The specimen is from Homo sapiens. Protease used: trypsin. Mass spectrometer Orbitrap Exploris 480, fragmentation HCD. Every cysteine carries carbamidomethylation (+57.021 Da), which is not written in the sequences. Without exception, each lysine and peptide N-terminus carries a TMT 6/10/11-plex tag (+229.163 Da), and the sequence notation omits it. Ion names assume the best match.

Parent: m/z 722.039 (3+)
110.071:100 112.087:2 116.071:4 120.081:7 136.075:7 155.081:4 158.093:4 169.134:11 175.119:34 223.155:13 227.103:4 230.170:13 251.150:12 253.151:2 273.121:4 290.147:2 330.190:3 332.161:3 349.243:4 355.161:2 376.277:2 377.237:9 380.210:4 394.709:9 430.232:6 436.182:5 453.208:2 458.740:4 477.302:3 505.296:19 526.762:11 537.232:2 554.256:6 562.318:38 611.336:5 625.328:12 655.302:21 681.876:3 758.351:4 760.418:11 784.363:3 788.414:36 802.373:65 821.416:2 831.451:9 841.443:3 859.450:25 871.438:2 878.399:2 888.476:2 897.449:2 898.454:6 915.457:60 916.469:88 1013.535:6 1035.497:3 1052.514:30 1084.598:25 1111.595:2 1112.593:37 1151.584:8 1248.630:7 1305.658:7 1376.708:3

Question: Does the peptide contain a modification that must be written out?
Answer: No.

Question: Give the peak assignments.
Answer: 175.119 -> y1 +R; 290.147 -> y2 +D; 453.208 -> y3 +Y; 554.256 -> y4 +T; 655.302 -> y5 +T; 802.373 -> y6 +F; 915.457 -> y7 +L; 1052.514 -> y8 +H; 526.762 -> y8++; 1151.584 -> y9 +V; 1248.630 -> y10 +P; 1305.658 -> y11 +G; 377.237 -> b1 +F; 505.296 -> b2 +Q; 562.318 -> b3 +G; 788.414 -> b5 +PE; 859.450 -> b6 +A; 916.469 -> b7 +G; 1112.593 -> b9 +PV; 625.328 -> b10++ +H; 681.876 -> b11++ +L; 158.093 -> y1-NH3; 273.121 -> y2-NH3; 436.182 -> y3-NH3; 537.232 -> y4-NH3; 784.363 -> y6-H2O; 897.449 -> y7-H2O; 1035.497 -> y8-NH3; 841.443 -> b6-H2O; 898.454 -> b7-H2O; 349.243 -> a1; 477.302 -> a2; 760.418 -> a5; 831.451 -> a6; 888.476 -> a7; 1084.598 -> a9; 155.081 -> internal GP; 223.155 -> internal HL-CO; 227.103 -> internal PE; 251.150 -> internal HL; 355.161 -> internal GPEA; 110.071 -> imm H; 112.087 -> imm R-NH3; 120.081 -> imm F; 136.075 -> imm Y; 230.170 -> whole tag

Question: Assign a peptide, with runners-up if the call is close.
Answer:
  FQGPEAGPVHLFTTYDR	99%